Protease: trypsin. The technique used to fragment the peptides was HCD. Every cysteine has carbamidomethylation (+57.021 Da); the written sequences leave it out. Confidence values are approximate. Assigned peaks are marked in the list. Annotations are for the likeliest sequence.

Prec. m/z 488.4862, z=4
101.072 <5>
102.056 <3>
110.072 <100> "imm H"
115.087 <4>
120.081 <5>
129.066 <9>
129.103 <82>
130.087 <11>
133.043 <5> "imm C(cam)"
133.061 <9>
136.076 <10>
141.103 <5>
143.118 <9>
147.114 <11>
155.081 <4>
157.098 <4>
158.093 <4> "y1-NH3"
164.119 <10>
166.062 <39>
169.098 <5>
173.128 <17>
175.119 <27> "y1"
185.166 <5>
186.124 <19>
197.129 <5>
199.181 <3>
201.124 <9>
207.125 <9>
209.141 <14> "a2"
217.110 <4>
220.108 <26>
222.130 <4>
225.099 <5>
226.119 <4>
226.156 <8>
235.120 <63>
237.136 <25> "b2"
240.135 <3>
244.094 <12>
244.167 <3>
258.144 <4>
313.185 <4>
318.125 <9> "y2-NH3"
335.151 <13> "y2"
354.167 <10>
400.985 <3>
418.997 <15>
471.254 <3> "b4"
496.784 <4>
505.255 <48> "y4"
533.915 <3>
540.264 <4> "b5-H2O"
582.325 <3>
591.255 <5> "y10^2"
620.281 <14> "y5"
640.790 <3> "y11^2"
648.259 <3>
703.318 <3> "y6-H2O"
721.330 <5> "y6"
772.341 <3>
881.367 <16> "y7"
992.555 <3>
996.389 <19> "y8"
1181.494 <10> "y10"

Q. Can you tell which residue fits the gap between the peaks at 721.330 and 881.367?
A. The gap equals 160.037 and corresponds to cysteine (C) with carbamidomethylation, which has a residue mass of 160.031.

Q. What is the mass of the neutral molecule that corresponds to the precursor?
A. 1949.916 Da, obtained as 4 × (m/z − 1.00728).

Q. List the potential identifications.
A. VHPHSLVGKDCTDGICR, probability 99%

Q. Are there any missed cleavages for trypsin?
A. 1 altogether: after K9.